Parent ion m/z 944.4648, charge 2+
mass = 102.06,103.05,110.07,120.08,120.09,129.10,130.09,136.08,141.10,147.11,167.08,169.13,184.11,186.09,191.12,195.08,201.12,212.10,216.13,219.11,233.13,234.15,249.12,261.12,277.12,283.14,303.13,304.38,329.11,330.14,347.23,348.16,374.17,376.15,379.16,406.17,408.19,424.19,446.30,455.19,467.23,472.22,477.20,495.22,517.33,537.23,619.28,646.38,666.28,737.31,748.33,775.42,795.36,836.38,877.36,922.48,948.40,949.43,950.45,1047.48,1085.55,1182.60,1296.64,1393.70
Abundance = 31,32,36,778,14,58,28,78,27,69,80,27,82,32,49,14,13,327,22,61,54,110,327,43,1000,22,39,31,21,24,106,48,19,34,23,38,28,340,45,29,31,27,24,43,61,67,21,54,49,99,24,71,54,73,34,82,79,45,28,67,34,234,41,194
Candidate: FEFAPNPYFEEAVLSK
Chance of being right: 0.99
Competing matches: nothing close
Formula: C91H126N18O26
Error: +3.2 ppm
Bond coverage: 14 of 15
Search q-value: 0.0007
Order taken from the database: F1-E2
Annotation: 102.06 is immonium E; 120.08 is immonium F; 129.10 is y1-H2O; 130.09 is y1-NH3; 136.08 is immonium Y; 147.11 is y1; 184.11 is PN-CO internal; 191.12 is FA-CO internal; 201.12 is LS internal; 212.10 is PN internal; 216.13 is y2-H2O; 219.11 is FA internal; 233.13 is PY-CO internal; 234.15 is y2; 249.12 is a2; 261.12 is PY internal; 277.12 is b2; 283.14 is APN internal; 347.23 is y3; 348.16 is EFA internal; 408.19 is PYF internal; 424.19 is b3; 446.30 is y4; 467.23 is a4; 472.22 is PNPY internal; 495.22 is b4; 517.33 is y5; 537.23 is PYFE internal; 619.28 is PNPYF internal; 646.38 is y6; 666.28 is PYFEE internal; 737.31 is PYFEEA internal; 748.33 is PNPYFE internal; 775.42 is y7; 922.48 is y8; 1085.55 is y9; 1182.60 is y10; 1296.64 is y11; 1393.70 is y12

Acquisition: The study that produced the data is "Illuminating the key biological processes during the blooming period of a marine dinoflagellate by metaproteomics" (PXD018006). Sample from Prorocentrum donghaiense. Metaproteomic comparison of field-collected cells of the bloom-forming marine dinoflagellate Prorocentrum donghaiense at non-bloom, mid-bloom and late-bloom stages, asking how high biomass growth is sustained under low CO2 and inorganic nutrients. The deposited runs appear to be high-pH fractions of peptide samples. Proteins were digested with trypsin. The measurements used Q Exactive HF as the mass spectrometer and HCD for fragmentation.